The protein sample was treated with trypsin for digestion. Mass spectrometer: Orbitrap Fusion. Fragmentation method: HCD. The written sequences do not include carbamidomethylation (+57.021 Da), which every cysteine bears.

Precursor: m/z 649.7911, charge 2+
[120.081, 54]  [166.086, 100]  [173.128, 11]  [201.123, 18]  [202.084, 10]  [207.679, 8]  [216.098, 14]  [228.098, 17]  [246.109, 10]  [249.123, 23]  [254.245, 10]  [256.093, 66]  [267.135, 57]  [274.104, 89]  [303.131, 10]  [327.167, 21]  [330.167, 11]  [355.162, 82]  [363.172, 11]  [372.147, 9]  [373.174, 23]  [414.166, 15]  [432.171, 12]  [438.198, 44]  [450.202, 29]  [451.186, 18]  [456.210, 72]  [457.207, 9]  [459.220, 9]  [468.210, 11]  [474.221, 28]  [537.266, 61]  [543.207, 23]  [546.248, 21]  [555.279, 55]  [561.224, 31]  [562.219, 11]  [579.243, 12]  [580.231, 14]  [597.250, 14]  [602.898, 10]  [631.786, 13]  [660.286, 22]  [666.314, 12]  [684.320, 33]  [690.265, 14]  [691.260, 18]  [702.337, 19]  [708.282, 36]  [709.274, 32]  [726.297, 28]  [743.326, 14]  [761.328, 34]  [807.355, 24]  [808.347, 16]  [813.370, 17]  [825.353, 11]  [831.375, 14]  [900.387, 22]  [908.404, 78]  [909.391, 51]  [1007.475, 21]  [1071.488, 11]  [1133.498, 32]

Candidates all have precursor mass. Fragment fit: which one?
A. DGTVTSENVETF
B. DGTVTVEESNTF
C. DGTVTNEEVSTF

Pick B, DGTVTVEESNTF. Matched b and y ion counts: 7 for A, 12 for B and 7 for C.

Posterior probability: 99%
Assignments:
m/z 166.09: y1 +F
m/z 267.14: y2 +T
m/z 468.21: y4 +SN
m/z 597.25: y5 +E
m/z 726.30: y6 +E
m/z 825.35: y7 +V
m/z 274.10: b3 +DGT
m/z 373.17: b4 +V
m/z 474.22: b5 +T
m/z 702.34: b7 +VE
m/z 831.38: b8 +E
m/z 1133.50: b11 +SNT
m/z 249.12: y2-H2O
m/z 363.17: y3-H2O
m/z 450.20: y4-H2O
m/z 451.19: y4-NH3
m/z 579.24: y5-H2O
m/z 580.23: y5-NH3
m/z 708.28: y6-H2O
m/z 709.27: y6-NH3
m/z 807.36: y7-H2O
m/z 808.35: y7-NH3
m/z 908.40: y8-H2O
m/z 909.39: y8-NH3
m/z 1007.48: y9-H2O
m/z 256.09: b3-H2O
m/z 355.16: b4-H2O
m/z 456.21: b5-H2O
m/z 555.28: b6-H2O
m/z 684.32: b7-H2O
m/z 813.37: b8-H2O
m/z 900.39: b9-H2O
m/z 246.11: a3
m/z 173.13: internal TV-CO
m/z 201.12: internal TV
m/z 202.08: internal SN
m/z 216.10: internal NT
m/z 303.13: internal SNT
m/z 330.17: internal TVE
m/z 432.17: internal ESNT
m/z 120.08: imm F